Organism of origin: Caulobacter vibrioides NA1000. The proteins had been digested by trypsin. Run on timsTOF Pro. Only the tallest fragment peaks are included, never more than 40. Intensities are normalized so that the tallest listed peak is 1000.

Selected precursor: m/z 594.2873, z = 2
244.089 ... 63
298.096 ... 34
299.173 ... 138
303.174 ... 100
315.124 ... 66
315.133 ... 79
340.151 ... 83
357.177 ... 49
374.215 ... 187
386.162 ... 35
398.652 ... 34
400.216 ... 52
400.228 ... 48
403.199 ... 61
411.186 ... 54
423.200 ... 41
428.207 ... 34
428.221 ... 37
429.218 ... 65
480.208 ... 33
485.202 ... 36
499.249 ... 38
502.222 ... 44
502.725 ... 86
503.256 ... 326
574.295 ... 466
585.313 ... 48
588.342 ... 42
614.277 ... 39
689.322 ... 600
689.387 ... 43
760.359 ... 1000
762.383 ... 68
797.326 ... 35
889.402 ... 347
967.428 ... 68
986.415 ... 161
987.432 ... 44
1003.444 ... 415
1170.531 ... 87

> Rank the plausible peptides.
{"ALNEADAEAAGR": "almost certain, 99%"}

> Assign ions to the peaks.
760.359: y8, 689.322: y7, 574.295: y6, 1003.444: y10, 889.402: y9, 503.256: y5, 374.215: y4, 986.415: y10-NH3, 299.173: b3, 303.174: y3, 411.186: b4-NH3, 357.177: LNE internal, 502.222: y10++, 614.277: b6, 499.249: b5, 797.326: b8-NH3

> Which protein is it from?
Fe-S cluster assembly ABC-type transport system, permease and ATPase components (CCNA_01374, A0A0H3C7S0), residues 248 to 259.

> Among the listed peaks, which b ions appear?
b3, b5 and b6.